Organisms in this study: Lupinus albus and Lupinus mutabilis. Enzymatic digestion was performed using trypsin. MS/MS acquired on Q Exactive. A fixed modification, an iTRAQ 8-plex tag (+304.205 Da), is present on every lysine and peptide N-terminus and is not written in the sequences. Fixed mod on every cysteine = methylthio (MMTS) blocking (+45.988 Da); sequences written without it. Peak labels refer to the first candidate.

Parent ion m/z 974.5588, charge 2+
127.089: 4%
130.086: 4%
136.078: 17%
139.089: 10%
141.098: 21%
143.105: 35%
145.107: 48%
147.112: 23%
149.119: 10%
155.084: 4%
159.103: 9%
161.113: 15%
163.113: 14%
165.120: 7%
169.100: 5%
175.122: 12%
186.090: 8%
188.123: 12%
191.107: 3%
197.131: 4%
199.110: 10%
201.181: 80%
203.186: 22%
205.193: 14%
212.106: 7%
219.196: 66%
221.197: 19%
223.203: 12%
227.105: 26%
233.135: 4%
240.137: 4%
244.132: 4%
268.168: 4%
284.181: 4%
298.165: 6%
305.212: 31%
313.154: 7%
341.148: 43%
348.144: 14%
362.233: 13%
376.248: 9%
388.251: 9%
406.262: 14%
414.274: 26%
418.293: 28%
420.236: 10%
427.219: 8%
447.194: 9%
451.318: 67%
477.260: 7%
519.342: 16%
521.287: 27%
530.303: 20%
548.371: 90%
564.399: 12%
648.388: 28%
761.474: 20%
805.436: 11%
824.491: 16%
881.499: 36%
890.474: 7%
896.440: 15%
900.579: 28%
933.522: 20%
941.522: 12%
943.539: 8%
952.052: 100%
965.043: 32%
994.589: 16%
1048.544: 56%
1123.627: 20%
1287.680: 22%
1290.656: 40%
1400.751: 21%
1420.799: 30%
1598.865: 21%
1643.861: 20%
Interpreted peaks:
451.318: y1
548.371: y2
900.579: y6
406.262: b1
519.342: b2
648.388: b3
761.474: b4
933.522: b6
1048.544: b7
1287.680: b10
1400.751: b11
240.137: int(PAA)
305.212: cleaved tag
Peptide call: TLEIGDDPAALPK (confidence 0.99)
PTMs: only the fixed ones; Formula: C73[13C]14H146N20[15N]2O27; Mass error: -5.5 ppm; Backbone bonds with an ion: 9 of 12; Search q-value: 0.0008; Precursor neutral mass: 1947.103 Da